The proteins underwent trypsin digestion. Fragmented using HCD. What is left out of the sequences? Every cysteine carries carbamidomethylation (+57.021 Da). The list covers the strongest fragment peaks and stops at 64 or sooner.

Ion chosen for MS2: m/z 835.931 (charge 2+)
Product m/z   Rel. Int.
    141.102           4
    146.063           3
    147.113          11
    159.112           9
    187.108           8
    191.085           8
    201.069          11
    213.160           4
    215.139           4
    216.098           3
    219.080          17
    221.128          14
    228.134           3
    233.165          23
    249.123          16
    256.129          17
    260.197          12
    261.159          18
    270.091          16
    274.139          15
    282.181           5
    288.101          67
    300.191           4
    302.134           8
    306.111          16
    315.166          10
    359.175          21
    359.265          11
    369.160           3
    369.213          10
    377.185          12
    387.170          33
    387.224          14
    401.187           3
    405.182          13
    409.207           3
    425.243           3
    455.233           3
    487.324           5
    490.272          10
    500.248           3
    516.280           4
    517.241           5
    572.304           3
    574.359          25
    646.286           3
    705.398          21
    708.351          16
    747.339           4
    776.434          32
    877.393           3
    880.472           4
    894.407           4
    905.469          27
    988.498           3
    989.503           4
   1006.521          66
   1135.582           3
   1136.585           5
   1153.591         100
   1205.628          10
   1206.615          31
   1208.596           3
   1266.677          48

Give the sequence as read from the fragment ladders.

The precursor at m/z 835.931 with charge 2+ has a neutral mass of 1669.847 Da.

y ions in order from the C-terminus, measured from water plus a proton (19.018):
y1 147.113: +128.095 = K
y2 260.197: +113.084 = L/I
y3 359.265: +99.068 = V
y4 487.324: +128.059 = Q
y5 574.359: +87.035 = S
y6 705.398: +131.039 = M
y7 776.434: +71.036 = A
y8 905.469: +129.035 = E
y9 1006.521: +101.052 = T
y10 1153.591: +147.070 = F
y11 1266.677: +113.086 = L/I
Step from the last y ion to MH+: 404.18 = a gap, not read here

Beginning at a proton (1.007), read the b ions from the N-terminus:
b2 219.080: +218.073 = maybe A + M(+15.99), or M + S; order not shown
b3 306.111: +87.031 = S
b4 405.182: +99.071 = V

Together the steps give [gap 218.073]SVLFTEAMSQVLK, with each open stretch written as its mass. Read L as L or I.

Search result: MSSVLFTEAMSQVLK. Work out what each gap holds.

MS accounts for the 218.073 gap (calc. 218.073).
Whole peptide: calculated 1669.842 Da, measured 1669.847.

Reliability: firm
Interpreted peaks: y1+ 147.113, internal SV-CO 159.112, internal SV 187.108, a2+ 191.085, b2-H2O+ 201.069, internal VL 213.160, internal SQ 216.098, b2+ 219.080, internal FT-CO 221.128, internal QV 228.134, internal LF-CO 233.165, internal FT 249.123, internal SSV-H2O 256.129, y2+ 260.197, internal LF 261.159, internal SSV 274.139, internal SVL-H2O 282.181, b3-H2O+ 288.101, internal SVL 300.191, internal TEA 302.134, b3+ 306.111, internal SQV 315.166, y3+ 359.265, a4+ 377.185, b4-H2O+ 387.170, internal SSVL 387.224, b4+ 405.182, y4+ 487.324, b5-H2O+ 500.248, y5+ 574.359, y6+ 705.398, y7+ 776.434, y8+ 905.469, y9-NH3+ 989.503, y9+ 1006.521, y10-H2O+ 1135.582, y10-H2O+ iso1 1136.585, y10+ 1153.591, y11+ 1266.677